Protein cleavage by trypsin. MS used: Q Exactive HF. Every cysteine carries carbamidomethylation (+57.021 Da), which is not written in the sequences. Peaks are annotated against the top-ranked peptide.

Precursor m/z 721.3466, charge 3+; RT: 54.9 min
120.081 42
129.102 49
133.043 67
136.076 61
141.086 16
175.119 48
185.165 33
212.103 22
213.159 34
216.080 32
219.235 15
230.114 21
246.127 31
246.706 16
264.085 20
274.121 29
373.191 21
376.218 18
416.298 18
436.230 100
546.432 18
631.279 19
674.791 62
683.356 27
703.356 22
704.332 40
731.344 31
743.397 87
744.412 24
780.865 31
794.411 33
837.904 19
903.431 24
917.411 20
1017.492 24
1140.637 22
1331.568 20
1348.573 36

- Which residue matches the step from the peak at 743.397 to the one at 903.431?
  The distance between the peaks is 160.034, which fits the residue mass of cysteine (C) with carbamidomethylation, 160.031.

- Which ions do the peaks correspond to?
  y1 +R 175.119; y3 +KI 416.298; y6 +PDD 743.397; y7 +C 903.431; y8 +N 1017.492; y10^2+ +DE 631.279; y11 +S 1348.573; y11^2+ 674.791; y12^2+ +L 731.344; y13^2+ +V 780.865; y15^2+ +CI 917.411; b2 +QT 230.114; y11-NH3 1331.568; b2-H2O 212.103; b6-H2O 683.356; internal VCI 373.191; immonium C(cam) 133.043

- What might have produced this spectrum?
  QTVCIVLSDENCPDDKIR
Match probability: 99%
Other candidates: none in contention